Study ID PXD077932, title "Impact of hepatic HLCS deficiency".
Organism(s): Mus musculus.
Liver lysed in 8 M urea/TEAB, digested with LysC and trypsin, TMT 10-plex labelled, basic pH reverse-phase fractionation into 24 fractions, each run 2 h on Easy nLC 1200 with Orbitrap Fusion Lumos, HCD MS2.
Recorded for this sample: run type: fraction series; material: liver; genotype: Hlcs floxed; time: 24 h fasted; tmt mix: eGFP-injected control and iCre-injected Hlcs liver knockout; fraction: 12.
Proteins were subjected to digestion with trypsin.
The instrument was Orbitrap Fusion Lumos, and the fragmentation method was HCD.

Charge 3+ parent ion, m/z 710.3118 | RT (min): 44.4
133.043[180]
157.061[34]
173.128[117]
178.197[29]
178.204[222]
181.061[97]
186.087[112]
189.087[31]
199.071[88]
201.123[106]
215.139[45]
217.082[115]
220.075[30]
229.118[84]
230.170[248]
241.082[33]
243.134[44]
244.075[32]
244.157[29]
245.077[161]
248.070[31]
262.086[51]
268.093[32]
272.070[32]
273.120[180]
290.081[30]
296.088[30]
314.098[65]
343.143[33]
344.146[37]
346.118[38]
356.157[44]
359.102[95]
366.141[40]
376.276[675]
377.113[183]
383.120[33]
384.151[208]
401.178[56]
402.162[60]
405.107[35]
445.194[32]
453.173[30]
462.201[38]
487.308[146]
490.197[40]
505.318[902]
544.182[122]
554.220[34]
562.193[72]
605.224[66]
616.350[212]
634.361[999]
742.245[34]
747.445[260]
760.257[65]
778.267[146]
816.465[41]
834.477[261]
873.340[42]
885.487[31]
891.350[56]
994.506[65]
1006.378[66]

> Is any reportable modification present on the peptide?
Yes, namely carbamidomethylation on C5, carbamidomethylation on C11 and a TMT 6/10/11-plex tag on K16.

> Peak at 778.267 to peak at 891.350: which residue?
Delta = 113.083; match: leucine or isoleucine (L/I) (residue mass 113.084).

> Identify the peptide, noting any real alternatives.
ESGQC(+57.02)TDIDEC(+57.02)SLEEK(+229.16) (99%)

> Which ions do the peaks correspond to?
133.043 = imm(C(cam)), 173.128 = SL-CO internal, 186.087 = GQ internal, 189.087 = a2, 199.071 = b2-H2O, 201.123 = SL internal, 215.139 = LE-CO internal, 217.082 = b2, 220.075 = C(+57.02)S-CO internal, 229.118 = DI internal, 230.170 = intact tag, 243.134 = LE internal, 244.075 = C(+57.02)T-H2O internal, 244.157 = y2-H2O++, 245.077 = DE internal, 248.070 = C(+57.02)S internal, 262.086 = C(+57.02)T internal, 272.070 = EC(+57.02)-H2O internal, 273.120 = SGQ internal, 290.081 = EC(+57.02) internal, 344.146 = DID internal, 346.118 = GQC(+57.02) internal, 359.102 = C(+57.02)TD-H2O internal, 376.276 = y1, 377.113 = C(+57.02)TD internal, 384.151 = b4-H2O, 402.162 = b4, 405.107 = DEC(+57.02) internal, 445.194 = TDID internal, 487.308 = y2-H2O, 490.197 = C(+57.02)TDI internal, 505.318 = y2, 544.182 = b5-H2O, 562.193 = b5, 616.350 = y3-H2O, 634.361 = y3, 747.445 = y4, 760.257 = b7-H2O, 778.267 = b7, 816.465 = y5-H2O, 834.477 = y5, 873.340 = b8-H2O, 891.350 = b8, 994.506 = y6, 1006.378 = b9

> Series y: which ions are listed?
y1, y2, y3, y4, y5 and y6.

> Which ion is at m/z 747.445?
That peak, m/z 747.445, is y4: the last 4 residues (LEEK), charge 1+.